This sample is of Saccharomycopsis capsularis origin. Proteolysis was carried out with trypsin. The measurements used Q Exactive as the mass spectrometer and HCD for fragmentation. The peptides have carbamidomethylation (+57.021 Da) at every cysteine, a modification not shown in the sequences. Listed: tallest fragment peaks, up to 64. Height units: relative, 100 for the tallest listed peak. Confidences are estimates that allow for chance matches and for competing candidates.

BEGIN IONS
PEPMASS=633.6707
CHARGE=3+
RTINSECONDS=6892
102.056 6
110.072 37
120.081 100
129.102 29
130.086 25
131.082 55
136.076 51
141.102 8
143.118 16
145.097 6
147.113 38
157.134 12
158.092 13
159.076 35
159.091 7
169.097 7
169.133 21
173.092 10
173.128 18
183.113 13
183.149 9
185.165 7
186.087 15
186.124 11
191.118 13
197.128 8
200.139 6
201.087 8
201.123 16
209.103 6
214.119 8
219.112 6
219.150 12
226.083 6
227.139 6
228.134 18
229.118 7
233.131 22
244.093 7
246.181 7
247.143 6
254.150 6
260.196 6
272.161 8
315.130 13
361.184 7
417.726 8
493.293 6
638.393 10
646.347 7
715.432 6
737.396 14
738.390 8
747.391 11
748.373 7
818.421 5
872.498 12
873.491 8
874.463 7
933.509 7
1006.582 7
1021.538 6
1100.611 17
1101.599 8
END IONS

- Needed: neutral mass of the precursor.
  1897.990 Da; that is (m/z − 1.00728) times 3.

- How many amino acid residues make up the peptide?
  Residue count: 17.

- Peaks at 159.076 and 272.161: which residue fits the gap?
  The gap comes to 113.085. The residue that fits is leucine or isoleucine (L/I), residue mass 113.084.

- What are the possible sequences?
  SALNAENVDLSFHQLLK
Est. probability: 99%

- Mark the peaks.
  102.056: Imm-E, 110.072: Imm-H, 120.081: Imm-F, 129.102: y1-H2O, 130.086: y1-NH3, 131.082: a2, 147.113: y1, 159.076: b2, 254.150: b3-H2O, 260.196: y2, 272.161: b3, 315.130: int NAE, 493.293: y8++, 638.393: y5, 872.498: y7, 1100.611: y9

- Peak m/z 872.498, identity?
  m/z 872.498 is identified as y7, representing the last 7 residues (SFHQLLK), charge 1+.

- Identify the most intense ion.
  At m/z 120.081: Imm-F, corresponding to the immonium ion of phenylalanine.

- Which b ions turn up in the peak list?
  b2 and b3.

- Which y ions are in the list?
  y1, y2, y5, y7, y8 and y9.